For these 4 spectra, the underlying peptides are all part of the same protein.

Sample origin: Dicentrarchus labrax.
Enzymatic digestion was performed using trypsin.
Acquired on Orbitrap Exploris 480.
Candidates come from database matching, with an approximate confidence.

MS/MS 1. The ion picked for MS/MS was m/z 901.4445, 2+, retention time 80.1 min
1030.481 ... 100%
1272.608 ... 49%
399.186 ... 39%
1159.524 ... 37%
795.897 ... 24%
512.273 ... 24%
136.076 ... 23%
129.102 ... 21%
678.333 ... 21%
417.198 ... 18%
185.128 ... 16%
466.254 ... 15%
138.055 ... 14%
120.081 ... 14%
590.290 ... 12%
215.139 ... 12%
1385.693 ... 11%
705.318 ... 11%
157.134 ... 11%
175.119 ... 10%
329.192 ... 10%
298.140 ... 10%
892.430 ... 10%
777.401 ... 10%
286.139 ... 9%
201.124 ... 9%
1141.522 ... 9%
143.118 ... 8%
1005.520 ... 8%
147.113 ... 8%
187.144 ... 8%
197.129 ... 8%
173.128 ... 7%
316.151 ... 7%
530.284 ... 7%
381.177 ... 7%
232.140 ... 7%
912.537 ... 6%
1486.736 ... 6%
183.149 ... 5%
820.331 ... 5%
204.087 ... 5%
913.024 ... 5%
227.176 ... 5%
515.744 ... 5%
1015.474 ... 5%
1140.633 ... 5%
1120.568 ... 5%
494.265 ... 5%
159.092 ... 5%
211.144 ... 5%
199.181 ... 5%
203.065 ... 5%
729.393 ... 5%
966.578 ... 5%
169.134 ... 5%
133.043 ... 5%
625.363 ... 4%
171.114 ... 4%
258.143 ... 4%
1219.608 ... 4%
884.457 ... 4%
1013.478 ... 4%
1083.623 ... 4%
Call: DSLTILEPIDDTQEGR
Reliability: confident
Competing matches: n/a
Annotated peaks: [(175.119, "y1"), (232.140, "y2"), (590.290, "y5"), (705.318, "y6"), (1030.481, "y9"), (515.744, "y9 2+"), (1159.524, "y10"), (1272.608, "y11"), (1385.693, "y12"), (1486.736, "y13"), (203.065, "b2"), (316.151, "b3"), (417.198, "b4"), (530.284, "b5"), (1141.522, "y10-H2O"), (298.140, "b3-H2O"), (399.186, "b4-H2O"), (512.273, "b5-H2O"), (173.128, "internal-SL-CO"), (183.149, "internal-PI-CO"), (187.144, "internal-LT-CO"), (197.129, "internal-LT-H2O"), (199.181, "internal-IL-CO"), (201.124, "internal-SL"), (211.144, "internal-PI"), (215.139, "internal-LT"), (227.176, "internal-IL")]
Looks chimeric with: IALSADNSEMTTSMEILDVPDHPGR (3+), giving b2 185.128, y3 329.192, y4 466.254, y6 678.333, y7 777.401, y8 892.430

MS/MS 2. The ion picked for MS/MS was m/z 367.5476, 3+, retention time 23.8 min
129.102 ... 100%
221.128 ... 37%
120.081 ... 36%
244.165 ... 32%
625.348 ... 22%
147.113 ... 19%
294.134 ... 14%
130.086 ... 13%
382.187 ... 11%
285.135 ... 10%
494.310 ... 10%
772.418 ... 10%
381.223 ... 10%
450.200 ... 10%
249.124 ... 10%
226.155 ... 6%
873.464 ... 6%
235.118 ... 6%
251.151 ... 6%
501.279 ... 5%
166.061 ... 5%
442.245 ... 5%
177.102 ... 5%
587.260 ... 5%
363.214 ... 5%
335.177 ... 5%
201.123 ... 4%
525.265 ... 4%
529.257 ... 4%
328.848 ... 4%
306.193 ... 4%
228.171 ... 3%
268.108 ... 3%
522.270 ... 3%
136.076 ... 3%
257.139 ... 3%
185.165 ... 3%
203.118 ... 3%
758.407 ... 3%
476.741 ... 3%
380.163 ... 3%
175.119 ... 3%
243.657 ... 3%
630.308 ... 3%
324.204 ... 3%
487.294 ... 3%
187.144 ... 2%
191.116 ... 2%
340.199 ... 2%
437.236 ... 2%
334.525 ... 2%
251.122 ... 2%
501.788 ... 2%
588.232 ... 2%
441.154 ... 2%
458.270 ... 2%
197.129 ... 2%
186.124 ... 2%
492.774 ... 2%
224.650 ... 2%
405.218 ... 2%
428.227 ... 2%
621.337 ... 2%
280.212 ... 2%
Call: VKTFMIHPK
Reliability: confident
Competing matches: n/a
Annotated peaks: [(147.113, "y1"), (244.165, "y2"), (381.223, "y3"), (191.116, "y3 2+"), (494.310, "y4"), (625.348, "y5"), (772.418, "y6"), (873.464, "y7"), (437.236, "y7 2+"), (501.279, "y8 2+"), (334.525, "y8 3+"), (228.171, "b2"), (129.102, "y1-H2O"), (130.086, "y1-NH3"), (226.155, "y2-H2O"), (363.214, "y3-H2O"), (428.227, "y7-H2O 2+"), (492.774, "y8-NH3 2+"), (458.270, "b4-H2O"), (380.163, "internal-TFM"), (382.187, "internal-MIH"), (529.257, "internal-FMIH"), (120.081, "F immonium")]

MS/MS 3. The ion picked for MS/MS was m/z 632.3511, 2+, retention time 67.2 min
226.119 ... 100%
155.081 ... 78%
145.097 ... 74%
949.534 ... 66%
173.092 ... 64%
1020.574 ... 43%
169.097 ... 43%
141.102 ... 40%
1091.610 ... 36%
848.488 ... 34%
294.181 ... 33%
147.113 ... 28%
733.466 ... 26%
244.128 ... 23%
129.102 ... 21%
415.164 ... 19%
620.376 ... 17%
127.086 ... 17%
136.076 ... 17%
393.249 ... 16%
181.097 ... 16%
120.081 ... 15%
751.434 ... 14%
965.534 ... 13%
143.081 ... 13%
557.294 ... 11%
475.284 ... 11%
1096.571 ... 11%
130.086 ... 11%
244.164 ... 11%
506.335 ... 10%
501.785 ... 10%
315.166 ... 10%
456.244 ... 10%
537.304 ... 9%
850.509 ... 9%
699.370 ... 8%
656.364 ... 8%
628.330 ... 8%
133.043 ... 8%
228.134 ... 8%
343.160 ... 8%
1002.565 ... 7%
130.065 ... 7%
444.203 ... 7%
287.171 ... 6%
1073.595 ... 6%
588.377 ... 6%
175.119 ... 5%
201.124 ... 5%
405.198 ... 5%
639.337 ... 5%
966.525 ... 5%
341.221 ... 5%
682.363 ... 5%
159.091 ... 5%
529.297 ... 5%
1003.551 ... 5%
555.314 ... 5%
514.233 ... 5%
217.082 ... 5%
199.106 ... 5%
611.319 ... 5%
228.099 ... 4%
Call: ATAATDLNLVFK
Reliability: confident
Competing matches: n/a
Annotated peaks: [(147.113, "y1"), (294.181, "y2"), (393.249, "y3"), (506.335, "y4"), (620.376, "y5"), (733.466, "y6"), (848.488, "y7"), (949.534, "y8"), (1020.574, "y9"), (1091.610, "y10"), (173.092, "b2"), (244.128, "b3"), (315.166, "b4"), (129.102, "y1-H2O"), (130.086, "y1-NH3"), (1002.565, "y9-H2O"), (1003.551, "y9-NH3"), (501.785, "y9-H2O 2+"), (1073.595, "y10-H2O"), (537.304, "y10-H2O 2+"), (155.081, "b2-H2O"), (226.119, "b3-H2O"), (145.097, "a2"), (287.171, "a4"), (143.081, "internal-AA"), (217.082, "internal-TD"), (228.134, "internal-LN"), (341.221, "internal-LNL"), (343.160, "internal-DLN"), (456.244, "internal-DLNL"), (120.081, "F immonium")]

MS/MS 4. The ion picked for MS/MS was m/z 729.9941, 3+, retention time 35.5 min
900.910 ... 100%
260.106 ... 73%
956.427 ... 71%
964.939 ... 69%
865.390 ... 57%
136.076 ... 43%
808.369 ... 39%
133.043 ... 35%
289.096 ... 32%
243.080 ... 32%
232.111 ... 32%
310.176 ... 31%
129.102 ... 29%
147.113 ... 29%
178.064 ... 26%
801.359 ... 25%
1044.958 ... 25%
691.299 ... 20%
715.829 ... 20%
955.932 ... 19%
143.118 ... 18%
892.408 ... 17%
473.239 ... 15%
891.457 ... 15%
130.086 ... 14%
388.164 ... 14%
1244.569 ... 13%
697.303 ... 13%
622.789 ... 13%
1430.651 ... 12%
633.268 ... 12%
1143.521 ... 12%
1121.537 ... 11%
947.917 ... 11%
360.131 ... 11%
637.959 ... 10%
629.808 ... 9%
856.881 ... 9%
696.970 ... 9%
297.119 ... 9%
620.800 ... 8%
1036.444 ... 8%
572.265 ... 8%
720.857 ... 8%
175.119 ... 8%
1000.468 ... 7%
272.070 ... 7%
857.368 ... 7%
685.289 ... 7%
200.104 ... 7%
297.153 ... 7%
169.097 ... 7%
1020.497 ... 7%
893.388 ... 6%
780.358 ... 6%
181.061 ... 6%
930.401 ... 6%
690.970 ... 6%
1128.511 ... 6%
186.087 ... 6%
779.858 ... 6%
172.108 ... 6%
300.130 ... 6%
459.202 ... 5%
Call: VC(cam)QANGQWTGREPAC(cam)YYK
Reliability: confident
Competing matches: n/a
Annotated peaks: [(147.113, "y1"), (310.176, "y2"), (473.239, "y3"), (633.268, "y4"), (801.359, "y6"), (930.401, "y7"), (1143.521, "y9"), (572.265, "y9 2+"), (1244.569, "y10"), (622.789, "y10 2+"), (1430.651, "y11"), (715.829, "y11 2+"), (779.858, "y12 2+"), (808.369, "y13 2+"), (865.390, "y14 2+"), (900.910, "y15 2+"), (964.939, "y16 2+"), (1044.958, "y17 2+"), (696.970, "y17 3+"), (260.106, "b2"), (388.164, "b3"), (459.202, "b4"), (129.102, "y1-H2O"), (130.086, "y1-NH3"), (856.881, "y14-NH3 2+"), (955.932, "y16-H2O 2+"), (956.427, "y16-NH3 2+"), (1036.444, "y17-NH3 2+"), (232.111, "a2"), (169.097, "internal-PA"), (172.108, "internal-QA-CO"), (186.087, "internal-AN"), (200.104, "internal-QA"), (289.096, "internal-C(cam)Q"), (300.130, "internal-NGQ"), (360.131, "internal-C(cam)QA"), (133.043, "C(cam) immonium"), (136.076, "Y immonium"), (697.303, "y17 3+ 13C"), (780.358, "y12 2+ 13C")]

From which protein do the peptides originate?
C3/C5 convertase (LOC127363596, A0A8C4EH92).

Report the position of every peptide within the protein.
VCQANGQWTGREPACYYK (212-229), DSLTILEPIDDTQEGR (248-263), ATAATDLNLVFK (354-365), VKTFMIHPK (555-563).

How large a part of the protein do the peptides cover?
7% of the protein: 55 of 775 residues.